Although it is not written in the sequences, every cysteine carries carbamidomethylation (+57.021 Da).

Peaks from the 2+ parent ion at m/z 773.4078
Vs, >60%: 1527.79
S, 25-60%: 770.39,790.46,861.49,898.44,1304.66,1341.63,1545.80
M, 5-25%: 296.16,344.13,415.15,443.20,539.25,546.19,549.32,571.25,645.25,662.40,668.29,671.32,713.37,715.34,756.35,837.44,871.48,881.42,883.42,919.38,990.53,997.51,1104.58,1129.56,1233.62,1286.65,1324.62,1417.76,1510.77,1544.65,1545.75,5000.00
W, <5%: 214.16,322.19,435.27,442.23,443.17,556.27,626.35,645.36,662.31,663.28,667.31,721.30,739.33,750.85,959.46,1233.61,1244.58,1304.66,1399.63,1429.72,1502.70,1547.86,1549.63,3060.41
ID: QIAENEAQINLFR (confident, 99%)
PTMs: none | Formula: C67H108N20O22 | Intensity explained: 37% | Neutral mass: 1544.801 Da
Fragment ions: a2 214.16 | b3-NH3 296.16 | y2 322.19 | y3 435.27 | b4 442.23 | b5-NH3 539.25 | y4 549.32 | b5 556.27 | y5 662.40 | b6-H2O 667.31 | b6-NH3 668.29 | b7-NH3 739.33 | b7 756.35 | y6 790.46 | y7 861.49 | y8 990.53 | y9 1104.58 | y10 1233.62 | y11-H2O 1286.65 | y11 1304.66 | y12 1417.76 | prec 1545.80

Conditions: The sample under study is from Adineta vaga. Sample conditions: material: whole animal soluble protein extract. Enzyme: trypsin. Recorded on timsTOF Pro.